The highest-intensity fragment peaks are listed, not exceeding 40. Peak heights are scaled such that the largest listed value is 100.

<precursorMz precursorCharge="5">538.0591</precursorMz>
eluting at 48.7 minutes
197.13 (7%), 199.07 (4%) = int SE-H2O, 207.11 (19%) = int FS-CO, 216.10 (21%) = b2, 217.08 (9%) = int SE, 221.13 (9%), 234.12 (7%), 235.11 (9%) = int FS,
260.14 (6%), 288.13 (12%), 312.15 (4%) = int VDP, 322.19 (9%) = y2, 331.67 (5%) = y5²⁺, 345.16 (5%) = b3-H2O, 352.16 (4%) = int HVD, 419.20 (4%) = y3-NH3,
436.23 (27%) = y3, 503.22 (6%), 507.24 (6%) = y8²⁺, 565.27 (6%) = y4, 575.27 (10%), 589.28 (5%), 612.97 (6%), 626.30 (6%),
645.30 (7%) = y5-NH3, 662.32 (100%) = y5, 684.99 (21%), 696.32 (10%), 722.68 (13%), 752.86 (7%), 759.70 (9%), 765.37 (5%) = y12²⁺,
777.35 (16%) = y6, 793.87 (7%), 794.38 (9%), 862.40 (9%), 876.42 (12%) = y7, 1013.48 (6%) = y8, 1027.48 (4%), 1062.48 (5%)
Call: (+57.02)-GTFSQLSELHC(+57.02)DKLHVDPENFR
Probability correct: 30%
Other contenders: GTFSQLSELH(+57.02)C(+57.02)DKLHVDPENFR - 20%; GTFSQLSELHC(+57.02)DK(+57.02)LHVDPENFR - 15%; GTFSQLSELHC(+57.02)D(+57.02)KLHVDPENFR - 10%
The site of the modification is ambiguous.

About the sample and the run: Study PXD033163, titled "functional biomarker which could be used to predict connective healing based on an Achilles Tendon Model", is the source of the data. Source organism: Homo sapiens. The sample: material: Achilles tendon biopsy; clinical group: acute Achilles tendon rupture; method: C18 nanoLC, Q Exactive HF, data-dependent HCD. Proteolysis: trypsin. The peptide ions were fragmented by HCD.